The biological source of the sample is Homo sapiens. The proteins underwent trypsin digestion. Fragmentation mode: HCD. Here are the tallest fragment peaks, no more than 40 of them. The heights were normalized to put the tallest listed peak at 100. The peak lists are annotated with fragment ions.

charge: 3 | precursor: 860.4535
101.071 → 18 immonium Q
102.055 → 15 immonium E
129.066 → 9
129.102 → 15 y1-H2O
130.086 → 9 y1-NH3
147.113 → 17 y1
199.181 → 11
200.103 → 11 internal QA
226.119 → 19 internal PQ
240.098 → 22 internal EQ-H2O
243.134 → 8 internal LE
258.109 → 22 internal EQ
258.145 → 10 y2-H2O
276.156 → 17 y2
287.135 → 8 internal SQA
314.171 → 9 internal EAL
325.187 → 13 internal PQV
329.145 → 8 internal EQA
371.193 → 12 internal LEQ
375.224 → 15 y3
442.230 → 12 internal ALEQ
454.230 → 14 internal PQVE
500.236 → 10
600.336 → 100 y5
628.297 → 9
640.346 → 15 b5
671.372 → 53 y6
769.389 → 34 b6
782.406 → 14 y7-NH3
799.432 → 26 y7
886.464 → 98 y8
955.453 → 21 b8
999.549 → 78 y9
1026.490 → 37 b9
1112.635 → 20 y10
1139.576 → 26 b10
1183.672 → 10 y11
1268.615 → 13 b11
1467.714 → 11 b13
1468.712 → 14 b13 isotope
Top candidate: (pyro)-QTWKLEGEALEQAIISQAPQVEK (99%)
Modifications: cyclisation to pyroglutamate on the N-terminus; Chemical formula: C115H183N29O38; Mass error: +4.2 ppm; Bond coverage: 16 of 22; Neutral mass: 2578.339 Da